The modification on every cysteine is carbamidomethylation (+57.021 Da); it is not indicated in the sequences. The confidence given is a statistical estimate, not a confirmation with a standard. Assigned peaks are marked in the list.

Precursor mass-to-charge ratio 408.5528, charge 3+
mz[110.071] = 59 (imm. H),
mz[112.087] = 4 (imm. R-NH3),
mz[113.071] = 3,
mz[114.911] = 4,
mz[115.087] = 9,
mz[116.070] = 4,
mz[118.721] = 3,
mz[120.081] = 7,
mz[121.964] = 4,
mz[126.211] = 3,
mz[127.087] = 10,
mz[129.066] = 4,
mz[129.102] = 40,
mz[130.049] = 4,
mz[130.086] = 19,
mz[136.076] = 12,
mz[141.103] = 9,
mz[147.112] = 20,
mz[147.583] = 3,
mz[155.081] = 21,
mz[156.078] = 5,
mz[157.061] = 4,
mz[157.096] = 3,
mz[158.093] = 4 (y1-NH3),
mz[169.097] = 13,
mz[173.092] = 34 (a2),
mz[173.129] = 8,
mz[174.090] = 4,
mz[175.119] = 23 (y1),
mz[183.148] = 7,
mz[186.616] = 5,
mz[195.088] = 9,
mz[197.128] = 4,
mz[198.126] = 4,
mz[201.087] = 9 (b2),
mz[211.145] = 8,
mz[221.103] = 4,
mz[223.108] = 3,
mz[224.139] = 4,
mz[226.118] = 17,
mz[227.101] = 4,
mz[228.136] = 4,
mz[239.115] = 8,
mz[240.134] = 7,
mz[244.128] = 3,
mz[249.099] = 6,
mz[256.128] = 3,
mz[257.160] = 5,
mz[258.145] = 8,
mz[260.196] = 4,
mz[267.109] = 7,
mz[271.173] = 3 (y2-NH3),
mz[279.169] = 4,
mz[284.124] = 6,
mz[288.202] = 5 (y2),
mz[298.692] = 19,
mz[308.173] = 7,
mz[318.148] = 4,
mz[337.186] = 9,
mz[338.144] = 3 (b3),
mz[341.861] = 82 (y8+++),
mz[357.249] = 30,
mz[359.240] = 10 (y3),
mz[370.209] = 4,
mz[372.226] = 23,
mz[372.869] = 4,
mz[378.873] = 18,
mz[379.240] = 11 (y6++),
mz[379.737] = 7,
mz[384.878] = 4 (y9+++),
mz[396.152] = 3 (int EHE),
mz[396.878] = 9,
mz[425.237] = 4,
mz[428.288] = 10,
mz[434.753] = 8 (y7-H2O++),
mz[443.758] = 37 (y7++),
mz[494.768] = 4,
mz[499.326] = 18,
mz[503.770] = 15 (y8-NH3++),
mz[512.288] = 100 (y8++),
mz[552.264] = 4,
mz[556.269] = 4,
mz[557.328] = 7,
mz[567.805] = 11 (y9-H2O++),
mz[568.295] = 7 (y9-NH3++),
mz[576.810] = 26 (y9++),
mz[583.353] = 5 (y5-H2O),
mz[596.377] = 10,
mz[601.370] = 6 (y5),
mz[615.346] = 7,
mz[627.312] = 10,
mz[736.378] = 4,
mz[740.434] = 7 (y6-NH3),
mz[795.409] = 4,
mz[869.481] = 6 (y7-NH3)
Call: AEHERELALR
Est. probability: 99%
Other possibilities: none found
PTMs: none
Calculated monoisotopic mass: 1222.6418 Da
Precursor mass error: -4.3 ppm
Explained intensity: 46%
Backbone bonds with an ion: 8 of 9
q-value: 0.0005
Apparently also in the isolation window: AKGPESGPAAPLK, 3+, precursor 408.23. Ions: y1 147.11, b3 257.16, y2 260.20, y3 357.25, y4 428.29, y5 499.33, y6 596.38, b7 627.31

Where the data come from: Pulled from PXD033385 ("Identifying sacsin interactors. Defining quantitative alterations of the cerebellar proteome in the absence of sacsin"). The study's record names Homo sapiens and Mus musculus. Experimental condition: strain: C57BL/6; material: cerebellum; genotype: Sacs knockout; extract: whole tissue lysate (8 M urea); method: Orbitrap Exploris 480. Proteins were digested with trypsin. Fragmentation mode: HCD.